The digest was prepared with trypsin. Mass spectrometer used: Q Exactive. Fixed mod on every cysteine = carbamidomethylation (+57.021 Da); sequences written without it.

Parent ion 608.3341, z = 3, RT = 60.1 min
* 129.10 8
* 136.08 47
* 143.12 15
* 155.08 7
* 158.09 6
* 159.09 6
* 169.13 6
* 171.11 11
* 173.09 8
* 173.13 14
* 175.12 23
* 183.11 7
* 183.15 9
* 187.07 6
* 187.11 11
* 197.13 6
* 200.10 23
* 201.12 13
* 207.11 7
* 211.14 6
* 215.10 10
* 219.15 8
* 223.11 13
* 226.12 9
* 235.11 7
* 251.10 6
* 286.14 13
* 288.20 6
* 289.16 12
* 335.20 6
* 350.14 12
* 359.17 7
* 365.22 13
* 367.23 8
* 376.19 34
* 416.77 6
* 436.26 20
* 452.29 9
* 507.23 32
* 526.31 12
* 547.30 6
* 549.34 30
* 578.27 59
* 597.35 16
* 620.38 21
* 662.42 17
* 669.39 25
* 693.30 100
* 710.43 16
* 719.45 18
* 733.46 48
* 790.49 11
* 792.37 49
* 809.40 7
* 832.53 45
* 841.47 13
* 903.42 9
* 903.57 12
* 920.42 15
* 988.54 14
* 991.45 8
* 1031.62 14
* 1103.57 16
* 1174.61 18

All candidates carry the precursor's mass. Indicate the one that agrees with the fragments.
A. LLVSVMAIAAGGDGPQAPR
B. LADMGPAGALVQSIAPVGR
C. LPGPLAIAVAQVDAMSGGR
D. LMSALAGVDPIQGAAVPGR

The answer is C, LPGPLAIAVAQVDAMSGGR.

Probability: 98%
Peak identities: internal-AV-CO = 143.12; internal-PG = 155.08; y1-NH3+ = 158.09; internal-AV = 171.11; y1+ = 175.12; a2+ = 183.15; internal-DA = 187.07; internal-VD-CO = 187.11; internal-AQ = 200.10; b2+ = 211.14; internal-VD = 215.10; internal-VDA = 286.14; y3+ = 289.16; y4-NH3+ = 359.17; b4+ = 365.22; y4+ = 376.19; internal-PGPLA = 436.26; y5+ = 507.23; b6+ = 549.34; y6+ = 578.27; b7+ = 662.42; y7+ = 693.30; b8+ = 733.46; y8+ = 792.37; b9+ = 832.53; b10+ = 903.57; y9+ = 920.42; b11+ = 1031.62